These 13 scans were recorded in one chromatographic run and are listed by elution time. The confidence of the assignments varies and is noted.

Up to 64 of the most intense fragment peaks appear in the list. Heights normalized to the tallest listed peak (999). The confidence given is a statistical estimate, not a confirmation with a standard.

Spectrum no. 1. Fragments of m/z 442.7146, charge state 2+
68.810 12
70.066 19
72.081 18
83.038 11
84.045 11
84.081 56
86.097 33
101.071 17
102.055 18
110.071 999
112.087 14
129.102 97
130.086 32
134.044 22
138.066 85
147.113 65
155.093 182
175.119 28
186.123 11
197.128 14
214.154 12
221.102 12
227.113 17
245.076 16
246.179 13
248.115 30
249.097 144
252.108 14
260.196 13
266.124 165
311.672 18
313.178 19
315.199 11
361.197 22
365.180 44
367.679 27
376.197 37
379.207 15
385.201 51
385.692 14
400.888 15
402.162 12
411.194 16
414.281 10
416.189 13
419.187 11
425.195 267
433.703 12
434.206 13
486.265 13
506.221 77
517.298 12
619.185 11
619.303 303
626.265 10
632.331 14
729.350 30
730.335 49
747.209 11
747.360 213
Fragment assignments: imm. E-H2O at 84.045, imm. L/I at 86.097, imm. Q at 101.071, imm. E at 102.055, imm. H at 110.071, imm. R-NH3 at 112.087, y1 at 134.044, y2-H2O at 245.076, b2-H2O at 248.115, b2-NH3 at 249.097, b2 at 266.124, b5++ at 311.672, b3-H2O at 361.197, y6-H2O++ at 365.180, b6-NH3++ at 367.679, b6++ at 376.197, b3 at 379.207, y3-NH3 at 402.162, y3 at 419.187, internal-ISRE at 486.265, y4 at 506.221, y5 at 619.303, y6-H2O at 729.350, y6-NH3 at 730.335, y6 at 747.360
Possible sequences:
* HQISRED	0.99
Elemental formula: C35H57N13O14 | Calculated monoisotopic mass: 883.4148 Da | From protein: 3-ketoacyl-CoA thiolase, mitochondrial (ACAA2, Q3T0R7) | Termini: one end was not made by the enzyme | Residues the ladder does not order: none

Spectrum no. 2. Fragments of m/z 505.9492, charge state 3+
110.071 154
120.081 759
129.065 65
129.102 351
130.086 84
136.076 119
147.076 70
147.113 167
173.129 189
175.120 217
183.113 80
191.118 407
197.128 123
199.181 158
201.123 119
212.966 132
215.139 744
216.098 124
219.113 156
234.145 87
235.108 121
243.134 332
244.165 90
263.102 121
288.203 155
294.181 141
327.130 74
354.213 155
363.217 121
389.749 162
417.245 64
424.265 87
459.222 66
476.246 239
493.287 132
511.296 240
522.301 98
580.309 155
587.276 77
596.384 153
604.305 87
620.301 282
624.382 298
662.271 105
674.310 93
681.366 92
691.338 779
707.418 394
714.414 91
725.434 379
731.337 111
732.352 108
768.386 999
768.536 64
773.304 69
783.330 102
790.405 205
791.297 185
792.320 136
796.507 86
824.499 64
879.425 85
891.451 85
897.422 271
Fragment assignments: y1-H2O at 129.102, y1-NH3 at 130.086, y1 at 147.113, y2 at 234.145, b7-H2O++ at 354.213, b7++ at 363.217, b4 at 424.265, y4-NH3 at 459.222, y4 at 476.246, b5-H2O at 493.287, b5 at 511.296, y5-NH3 at 587.276, a6 at 596.384, y5 at 604.305, b6 at 624.382, y6-NH3 at 674.310, y6 at 691.338, b7-H2O at 707.418, b7 at 725.434, y7 at 790.405, a8 at 796.507, b8 at 824.499, y8 at 891.451
Possible sequences:
* RPGISLTVSQNQSK picked at isotope +1	0.99
Elemental formula: C63H111N21O22 | Calculated monoisotopic mass: 1513.8213 Da | From protein: SLC16A4 protein (SLC16A4, A7E343) | Residues the ladder does not order: R1-I4, N11-Q12

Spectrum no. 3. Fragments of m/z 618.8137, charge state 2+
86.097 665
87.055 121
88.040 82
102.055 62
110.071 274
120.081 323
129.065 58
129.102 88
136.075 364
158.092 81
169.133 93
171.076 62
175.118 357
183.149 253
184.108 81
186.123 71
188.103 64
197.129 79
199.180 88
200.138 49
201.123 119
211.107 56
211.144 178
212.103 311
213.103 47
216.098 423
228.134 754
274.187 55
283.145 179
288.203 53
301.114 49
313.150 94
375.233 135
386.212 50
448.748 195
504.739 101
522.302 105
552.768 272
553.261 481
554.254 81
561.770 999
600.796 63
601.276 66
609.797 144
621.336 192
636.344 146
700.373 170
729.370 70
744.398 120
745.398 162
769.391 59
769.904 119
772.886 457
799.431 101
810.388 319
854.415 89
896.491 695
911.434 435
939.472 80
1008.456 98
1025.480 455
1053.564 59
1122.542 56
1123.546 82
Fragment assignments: imm. L/I at 86.097, imm. N at 87.055, imm. F at 120.081, y1-NH3 at 158.092, y1 at 175.118, a2 at 183.149, internal-PN-CO at 184.108, internal-NT-CO at 188.103, internal-SI at 201.123, b2 at 211.144, internal-PN at 212.103, internal-NT at 216.098, y2 at 288.203, internal-PNT at 313.150, y3 at 375.233, y4 at 522.302, y9-H2O++ at 552.768, y9-NH3++ at 553.261, y9++ at 561.770, parent-NH3++ at 609.797, y5 at 636.344, y6 at 810.388, y7 at 911.434, y8-NH3 at 1008.456, y8 at 1025.480, y9 at 1122.542, y9 isotope at 1123.546
Possible sequences:
* LPNTC(+71.04)NFSIR picked at isotope +1	0.99
Elemental formula: C53H86N16O16S | Calculated monoisotopic mass: 1234.6128 Da | From protein: Selenocysteine lyase (SCLY, A2VDS1) | Residues the ladder does not order: none

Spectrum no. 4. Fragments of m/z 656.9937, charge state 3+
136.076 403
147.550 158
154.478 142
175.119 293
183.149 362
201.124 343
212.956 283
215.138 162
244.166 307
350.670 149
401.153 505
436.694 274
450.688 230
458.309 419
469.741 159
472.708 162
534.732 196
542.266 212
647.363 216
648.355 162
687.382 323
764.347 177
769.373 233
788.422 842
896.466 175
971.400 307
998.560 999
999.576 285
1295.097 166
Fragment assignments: y1 at 175.119, internal-IT at 215.138, b7++ at 401.153, b8++ at 450.688, y4 at 458.309, b10++ at 534.732, y7 at 687.382, y8 at 788.422, b9 at 971.400, y10 at 998.560
Possible sequences:
* PSSMNHM(+15.99)VAPITGGDIGIR	0.60
* PSSM(+15.99)NHMVAPITGGDIGIR	0.25
These differ only in where the modification sits.
From protein: Syndecan binding protein (SDCBP, A0AAA9SP21)

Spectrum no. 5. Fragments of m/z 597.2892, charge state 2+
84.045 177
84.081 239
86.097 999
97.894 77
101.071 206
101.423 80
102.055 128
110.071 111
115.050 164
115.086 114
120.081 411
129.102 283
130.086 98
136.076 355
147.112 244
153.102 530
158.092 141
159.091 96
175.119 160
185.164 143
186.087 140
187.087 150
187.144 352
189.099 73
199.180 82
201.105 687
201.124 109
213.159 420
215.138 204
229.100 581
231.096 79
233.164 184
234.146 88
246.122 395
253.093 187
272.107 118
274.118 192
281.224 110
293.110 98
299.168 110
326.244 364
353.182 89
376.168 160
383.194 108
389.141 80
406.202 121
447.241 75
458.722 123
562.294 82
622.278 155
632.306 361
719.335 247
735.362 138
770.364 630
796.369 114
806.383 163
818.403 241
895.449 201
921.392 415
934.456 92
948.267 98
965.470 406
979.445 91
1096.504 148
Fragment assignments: imm. K-NH3 at 84.081, imm. F at 120.081, y1-H2O at 129.102, y1-NH3 at 130.086, y1 at 147.112, a2 at 201.105, b2 at 229.100, b3 at 376.168, y5 at 632.306, y6 at 719.335, y7 at 818.403, y8 at 965.470, y9 at 1096.504
Possible sequences:
* PMFVSPC(+71.04)VDK	0.99
Elemental formula: C53H84N12O15S2 | Calculated monoisotopic mass: 1192.5621 Da | From protein: Spliceosome associated factor 3, U4/U6 recycling protein (SART3, A0ABI0NTJ2) | Residues the ladder does not order: P6-D9

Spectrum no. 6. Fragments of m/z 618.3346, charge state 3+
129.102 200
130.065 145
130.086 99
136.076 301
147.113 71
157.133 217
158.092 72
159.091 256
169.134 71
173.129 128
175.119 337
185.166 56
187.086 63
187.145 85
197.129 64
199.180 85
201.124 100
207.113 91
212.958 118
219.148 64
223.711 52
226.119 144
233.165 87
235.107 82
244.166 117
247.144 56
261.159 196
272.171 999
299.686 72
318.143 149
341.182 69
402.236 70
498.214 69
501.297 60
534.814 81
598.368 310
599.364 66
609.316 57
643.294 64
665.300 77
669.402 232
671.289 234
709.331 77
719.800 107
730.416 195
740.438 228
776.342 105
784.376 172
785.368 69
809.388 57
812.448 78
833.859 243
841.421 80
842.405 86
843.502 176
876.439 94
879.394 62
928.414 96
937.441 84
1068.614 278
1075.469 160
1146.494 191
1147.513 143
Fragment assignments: imm. Y at 136.076, y1-NH3 at 158.092, y1 at 175.119, y9++ at 534.814, a6 at 643.294, b6 at 671.289, y6 at 730.416, b7 at 784.376, y7 at 843.502, y9 at 1068.614
Possible sequences:
* NHAANYLPQISQLLNR picked at isotope +1	0.80

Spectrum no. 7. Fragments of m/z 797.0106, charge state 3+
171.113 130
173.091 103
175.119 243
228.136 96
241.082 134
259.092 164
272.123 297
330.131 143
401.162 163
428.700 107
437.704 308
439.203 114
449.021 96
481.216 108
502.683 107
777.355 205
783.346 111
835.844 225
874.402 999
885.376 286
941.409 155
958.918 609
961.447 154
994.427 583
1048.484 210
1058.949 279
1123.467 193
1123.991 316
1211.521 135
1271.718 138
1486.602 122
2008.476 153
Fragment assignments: a2 at 173.091, y1 at 175.119, b3 at 272.123, internal-EEA at 330.131, b4 at 401.162, y18++ at 1058.949
Possible sequences:
* EAAELEEASAESEDEM(+15.99)IHPER picked at isotope +1	0.55

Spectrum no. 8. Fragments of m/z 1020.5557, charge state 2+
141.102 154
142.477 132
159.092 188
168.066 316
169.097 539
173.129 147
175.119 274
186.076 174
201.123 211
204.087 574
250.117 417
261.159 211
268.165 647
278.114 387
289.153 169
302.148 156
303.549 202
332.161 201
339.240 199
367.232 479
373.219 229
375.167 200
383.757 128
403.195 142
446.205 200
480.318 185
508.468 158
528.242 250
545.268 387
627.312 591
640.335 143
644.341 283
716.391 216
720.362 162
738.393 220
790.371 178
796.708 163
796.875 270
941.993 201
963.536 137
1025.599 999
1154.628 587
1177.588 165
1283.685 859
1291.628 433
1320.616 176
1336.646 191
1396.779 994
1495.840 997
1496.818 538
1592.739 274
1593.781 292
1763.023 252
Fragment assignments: internal-PA-CO at 141.102, internal-PA at 169.097, y1 at 175.119, a2 at 250.117, internal-PAV at 268.165, b2 at 278.114, internal-YPA at 332.161, internal-PAVV at 367.232, y3 at 373.219, b3 at 375.167, b4 at 446.205, internal-PAVVI at 480.318, b5-NH3 at 528.242, b5 at 545.268, b6-NH3 at 627.312, b6 at 644.341, y6 at 716.391, y17++ at 963.536, y9 at 1025.599, y11 at 1283.685, y12 at 1396.779, y13 at 1495.840
Possible sequences:
* NYPAVVIQ(+0.98)EPLVLTEPTR	0.99
Elemental formula: C93H150N22O29 | Calculated monoisotopic mass: 2039.0939 Da | From protein: Dimethylglycine dehydrogenase (DMGDH, F1MDJ6) | Residues the ladder does not order: Q8-E9, P10-V12, L13-E15, P16-T17

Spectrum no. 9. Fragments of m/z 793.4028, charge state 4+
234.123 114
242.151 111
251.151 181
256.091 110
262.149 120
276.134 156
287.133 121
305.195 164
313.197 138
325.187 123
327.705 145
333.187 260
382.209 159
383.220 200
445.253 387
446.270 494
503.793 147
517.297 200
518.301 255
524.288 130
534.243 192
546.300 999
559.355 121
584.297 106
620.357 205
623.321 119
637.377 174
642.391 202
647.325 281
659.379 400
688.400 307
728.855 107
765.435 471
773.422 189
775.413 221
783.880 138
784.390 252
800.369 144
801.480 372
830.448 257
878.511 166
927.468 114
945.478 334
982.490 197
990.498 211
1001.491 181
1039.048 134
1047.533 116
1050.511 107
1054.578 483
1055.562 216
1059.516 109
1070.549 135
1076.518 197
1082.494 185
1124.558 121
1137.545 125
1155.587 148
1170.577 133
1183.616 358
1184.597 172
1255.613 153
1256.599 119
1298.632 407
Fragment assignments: b3 at 313.197, internal-PNL at 325.187, b7++ at 383.220, y4 at 445.253, b9++ at 503.793, b5 at 524.288, y5 at 546.300, internal-LFHW at 584.297, b6-NH3 at 620.357, b6 at 637.377, y6 at 659.379, b7 at 765.435, y7 at 773.422, y8 at 830.448, b8 at 878.511, y9-H2O at 927.468, y9 at 945.478, b16++ at 990.498, y10 at 1076.518, y19-NH3++ at 1137.545, b21++ at 1255.613
Possible sequences:
* VGRPNLQLQM(+15.99)DLFHWQIMDGNLTGNVR picked at isotope +2	0.75
* VGRPNLQLQMDLFHWQIM(+15.99)DGNLTGNVR picked at isotope +2	0.15
* VGRPNLQLQMDLFHW(+15.99)QIMDGNLTGNVR picked at isotope +2	0.05
These differ only in where the modification sits.
From protein: Putative hydroxypyruvate isomerase (HYI, E1BAZ4)

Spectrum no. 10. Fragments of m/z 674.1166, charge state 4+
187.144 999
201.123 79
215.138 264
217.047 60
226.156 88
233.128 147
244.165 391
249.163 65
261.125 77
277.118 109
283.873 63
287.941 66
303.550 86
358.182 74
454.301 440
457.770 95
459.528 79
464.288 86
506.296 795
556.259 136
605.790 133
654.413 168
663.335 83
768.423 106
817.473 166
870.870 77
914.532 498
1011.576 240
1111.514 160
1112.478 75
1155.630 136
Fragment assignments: a2 at 187.144, internal-TV at 201.123, b2 at 215.138, y2-H2O at 226.156, internal-PY-CO at 233.128, y2 at 244.165, internal-PY at 261.125, internal-FE at 277.118, y4 at 454.301, y8++ at 457.770, y9++ at 506.296, y6 at 654.413, y7 at 817.473, y8 at 914.532, y9 at 1011.576, y11 at 1155.630
Possible sequences:
* TIPYSDKLFEMVLGSPPYTVPLPK picked at isotope +1	0.90
Elemental formula: C128H198N26O35S | Calculated monoisotopic mass: 2691.4234 Da | From protein: MICOS complex subunit MIC60 (IMMT, F1MXX0) | Residues the ladder does not order: T1-I2, P3-L13, G14-S15, T19-V20, P21-L22, P23-K24

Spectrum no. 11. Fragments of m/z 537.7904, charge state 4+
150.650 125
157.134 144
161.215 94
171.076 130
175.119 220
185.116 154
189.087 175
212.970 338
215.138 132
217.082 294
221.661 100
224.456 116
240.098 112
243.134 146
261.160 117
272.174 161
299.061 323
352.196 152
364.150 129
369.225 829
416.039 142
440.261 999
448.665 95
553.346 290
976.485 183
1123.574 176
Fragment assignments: y1 at 175.119, y3++ at 185.116, a2 at 189.087, internal-TL at 215.138, b2 at 217.082, internal-IE at 243.134, internal-FI at 261.160, y2 at 272.174, y3-NH3 at 352.196, b3 at 364.150, y3 at 369.225, y4 at 440.261, y5 at 553.346, b9 at 1123.574
Possible sequences:
* TDFIKIEEFLEQTLAPPR picked at isotope +1	0.99
Elemental formula: C99H155N23O30 | Calculated monoisotopic mass: 2146.1310 Da | From protein: Chloride intracellular channel protein 2 (CLIC2, A2VE46) | Residues the ladder does not order: T1-D2, I4-F9, L10-T13

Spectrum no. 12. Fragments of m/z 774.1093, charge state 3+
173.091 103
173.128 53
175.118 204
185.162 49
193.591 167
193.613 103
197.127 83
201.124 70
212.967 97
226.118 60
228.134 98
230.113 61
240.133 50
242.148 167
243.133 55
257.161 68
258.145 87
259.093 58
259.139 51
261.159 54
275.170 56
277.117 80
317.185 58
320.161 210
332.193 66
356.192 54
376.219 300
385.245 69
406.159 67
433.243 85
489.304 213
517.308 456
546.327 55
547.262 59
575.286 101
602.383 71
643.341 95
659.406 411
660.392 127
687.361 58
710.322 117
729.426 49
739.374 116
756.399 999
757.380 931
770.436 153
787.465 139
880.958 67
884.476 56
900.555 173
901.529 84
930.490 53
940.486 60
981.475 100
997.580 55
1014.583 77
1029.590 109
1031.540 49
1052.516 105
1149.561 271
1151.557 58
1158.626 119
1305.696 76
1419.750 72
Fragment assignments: b2 at 173.091, y2-H2O at 257.161, y2-NH3 at 258.145, y2 at 275.170, b3 at 320.161, internal-AFL at 332.193, internal-NIQ at 356.192, y3 at 376.219, internal-GLLT at 385.245, internal-FEE at 406.159, b4 at 433.243, y4 at 489.304, b5 at 546.327, y5 at 602.383, b6-NH3 at 643.341, y6 at 659.406, y7-NH3 at 770.436, y7 at 787.465, b8-NH3 at 884.476, y8 at 900.555, b8 at 901.529, b9-NH3 at 997.580, b9 at 1014.583, y9 at 1029.590, y10 at 1158.626, y11 at 1305.696, b12 at 1419.750
Possible sequences:
* TAFLLNIQLFEELQGLLTQK picked at isotope +1	0.98
Elemental formula: C108H175N25O31 | Calculated monoisotopic mass: 2318.2886 Da | From protein: Heme oxygenase 1 (HMOX1, Q5E9F2) | Residues the ladder does not order: T1-A2, N6-Q8, Q19-K20

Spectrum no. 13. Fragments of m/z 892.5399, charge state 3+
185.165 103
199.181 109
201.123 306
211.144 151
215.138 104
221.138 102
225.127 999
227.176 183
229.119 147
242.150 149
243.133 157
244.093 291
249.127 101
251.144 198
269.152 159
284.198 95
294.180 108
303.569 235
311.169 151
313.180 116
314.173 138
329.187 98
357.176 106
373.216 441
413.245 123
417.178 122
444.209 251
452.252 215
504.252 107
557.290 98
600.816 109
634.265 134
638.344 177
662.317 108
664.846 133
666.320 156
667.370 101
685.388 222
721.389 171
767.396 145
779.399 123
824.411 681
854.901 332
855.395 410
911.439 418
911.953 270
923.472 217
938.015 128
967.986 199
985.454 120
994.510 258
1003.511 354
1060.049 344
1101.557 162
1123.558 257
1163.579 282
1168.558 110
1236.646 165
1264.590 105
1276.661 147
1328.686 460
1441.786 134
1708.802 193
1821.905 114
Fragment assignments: nothing assigned
Possible sequences: unknown

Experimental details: Sample species: Bos taurus. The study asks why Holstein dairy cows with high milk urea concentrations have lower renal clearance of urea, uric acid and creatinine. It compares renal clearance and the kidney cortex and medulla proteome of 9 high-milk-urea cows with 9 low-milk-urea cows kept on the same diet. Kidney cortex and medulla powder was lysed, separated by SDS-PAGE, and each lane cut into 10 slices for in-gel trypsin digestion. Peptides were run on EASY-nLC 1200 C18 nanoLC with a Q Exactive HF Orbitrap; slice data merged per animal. Sample conditions: strain: German Holstein; material: kidney cortex and medulla; medium: total mixed ration, 15% crude protein. Digested with trypsin. The mass spectrometer was Q Exactive HF.